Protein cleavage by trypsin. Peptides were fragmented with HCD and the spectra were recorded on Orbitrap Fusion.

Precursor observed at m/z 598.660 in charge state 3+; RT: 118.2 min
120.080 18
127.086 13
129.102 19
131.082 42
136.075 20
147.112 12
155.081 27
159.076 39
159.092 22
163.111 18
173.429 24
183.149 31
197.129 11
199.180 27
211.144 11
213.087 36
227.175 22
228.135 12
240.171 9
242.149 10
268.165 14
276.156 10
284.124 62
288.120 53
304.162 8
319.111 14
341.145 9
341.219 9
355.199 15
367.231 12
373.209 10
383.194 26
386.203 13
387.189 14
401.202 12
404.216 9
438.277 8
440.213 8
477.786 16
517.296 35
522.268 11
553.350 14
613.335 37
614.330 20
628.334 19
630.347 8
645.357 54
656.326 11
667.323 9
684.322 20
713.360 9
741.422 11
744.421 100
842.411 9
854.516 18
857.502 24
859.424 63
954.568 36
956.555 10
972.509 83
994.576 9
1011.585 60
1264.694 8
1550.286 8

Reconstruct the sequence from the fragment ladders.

Taking the precursor at m/z 598.660 with its charge of 3+, we get a neutral mass of 1792.958 Da.

Reading from the C-terminal end, the y series starts at water plus a proton (19.018):
y1 147.112: +128.094 = K
y2 276.156: +129.044 = E
y3 404.216: +128.060 = Q
y4 517.296: +113.080 = L/I
y5 645.357: +128.061 = Q
y6 744.421: +99.064 = V
y7 857.502: +113.081 = L/I
y8 954.568: +97.066 = P
y9 1011.585: +57.017 = G
Interval from the last y ion to the full peptide (MH+): 782.38 = a gap (residues unknown)

The b ions, taken from the N-terminus, build up from a proton (1.007):
b2 159.076: +158.069 = a gap that may be A + S, or G + T (this step gives no order)
b3 288.120: +129.044 = E
b4 401.202: +113.082 = L/I
b? 684.322: +283.120 = a gap that may be P + W (this step gives no order)

Joining the ladders at b 684.322 and y 1011.585: 99.07 = V

The steps fix <158.069>EL<283.120>VGPLVQLQEK, where a mass stands for residues that they leave open. L stands for leucine or isoleucine, which have the same mass.

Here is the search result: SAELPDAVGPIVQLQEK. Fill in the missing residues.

The gap of 158.069 is SA, calculated 158.069.
The gap of 283.120 is PDA, calculated 283.117.
The peptide's calculated mass is 1792.957 Da.

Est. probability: 99%
Identified fragments:
y6	744.421
internal PDA	284.124
y9	1011.585
y5	645.357
b3	288.120
a2	131.082
b2	159.076
internal PD	213.087
y8	954.568
y4	517.296
internal LP-CO	183.149
internal GP	155.081
b4-H2O	383.194
y7	857.502
b7	684.322
y1-H2O	129.102
y5-NH3	628.334
y8++	477.786
internal GPI	268.165
y3-NH3	387.189
y3-H2O	386.203
internal GP-CO	127.086
internal VQ	228.135
y1	147.112
b4	401.202
internal LP	211.144
a7	656.326
a4	373.209
y2	276.156
internal QL	242.149
y3	404.216
internal IVQ	341.219
y9-NH3	994.576
internal PDAVG	440.213